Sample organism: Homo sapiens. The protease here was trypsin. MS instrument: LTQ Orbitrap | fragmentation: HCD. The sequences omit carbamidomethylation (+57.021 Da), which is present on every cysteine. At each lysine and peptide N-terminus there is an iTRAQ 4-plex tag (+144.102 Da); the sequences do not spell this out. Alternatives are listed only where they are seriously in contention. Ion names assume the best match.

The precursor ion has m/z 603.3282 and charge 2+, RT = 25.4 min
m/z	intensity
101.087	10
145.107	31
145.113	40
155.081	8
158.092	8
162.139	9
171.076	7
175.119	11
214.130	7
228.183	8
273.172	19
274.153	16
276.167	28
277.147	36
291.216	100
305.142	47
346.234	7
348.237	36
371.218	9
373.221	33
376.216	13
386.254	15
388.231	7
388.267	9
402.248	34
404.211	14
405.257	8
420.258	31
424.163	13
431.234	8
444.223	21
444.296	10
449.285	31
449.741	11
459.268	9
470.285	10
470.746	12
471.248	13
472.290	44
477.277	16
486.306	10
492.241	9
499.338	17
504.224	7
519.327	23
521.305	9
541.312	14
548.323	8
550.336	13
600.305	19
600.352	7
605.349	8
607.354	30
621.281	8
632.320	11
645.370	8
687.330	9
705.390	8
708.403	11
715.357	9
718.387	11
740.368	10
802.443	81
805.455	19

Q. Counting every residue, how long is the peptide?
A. 8 residues.

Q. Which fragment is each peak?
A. 277.147 -> a1, 291.216 -> y1, 305.142 -> b1, 376.216 -> a2, 402.248 -> y2-H2O, 404.211 -> b2, 420.258 -> y2, 519.327 -> y3, 687.330 -> b5, 705.390 -> y5, 802.443 -> y6

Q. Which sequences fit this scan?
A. CVPGEVEK
Posterior probability: 0.99

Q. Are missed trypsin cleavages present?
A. Missed sites: 0.

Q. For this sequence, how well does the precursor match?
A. Theoretical m/z = 603.3255, thus error = +4.4 ppm.

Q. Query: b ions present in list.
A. b1, b2 and b5.

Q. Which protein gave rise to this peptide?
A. Nidogen-1 (NID1, P14543), residues 839 to 846.